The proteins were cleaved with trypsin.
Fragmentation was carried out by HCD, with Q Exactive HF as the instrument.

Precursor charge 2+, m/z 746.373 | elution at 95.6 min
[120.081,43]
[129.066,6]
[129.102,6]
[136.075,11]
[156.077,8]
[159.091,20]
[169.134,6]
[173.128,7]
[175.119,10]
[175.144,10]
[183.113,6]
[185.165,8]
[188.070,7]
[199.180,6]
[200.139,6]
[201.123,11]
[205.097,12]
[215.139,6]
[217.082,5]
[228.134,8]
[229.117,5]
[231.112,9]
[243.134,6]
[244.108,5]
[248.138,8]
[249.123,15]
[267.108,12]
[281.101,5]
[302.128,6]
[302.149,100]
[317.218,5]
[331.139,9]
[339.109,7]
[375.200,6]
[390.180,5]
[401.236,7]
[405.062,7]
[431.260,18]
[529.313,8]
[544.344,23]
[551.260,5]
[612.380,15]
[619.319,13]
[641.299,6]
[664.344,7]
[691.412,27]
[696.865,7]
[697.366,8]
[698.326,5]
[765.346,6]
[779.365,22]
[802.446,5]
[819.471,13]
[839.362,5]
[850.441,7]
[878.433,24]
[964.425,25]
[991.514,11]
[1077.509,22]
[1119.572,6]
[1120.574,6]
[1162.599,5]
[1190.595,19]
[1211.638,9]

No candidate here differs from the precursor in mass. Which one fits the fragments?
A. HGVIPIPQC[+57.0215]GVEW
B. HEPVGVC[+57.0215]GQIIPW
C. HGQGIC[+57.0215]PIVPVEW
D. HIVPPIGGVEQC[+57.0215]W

Chosen: B (HEPVGVC[+57.0215]GQIIPW). In terms of matched b and y ions, the counts are 1 for A, 8 for B, 1 for C and 1 for D.

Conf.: very high
Annotation: 159.091 Imm-W, 205.097 y1+, 267.108 b2+, 302.149 y2+, 390.180 b7++, 619.319 b6+, 964.425 b9+, 1077.509 b10+, 1162.599 a11+, 1190.595 b11+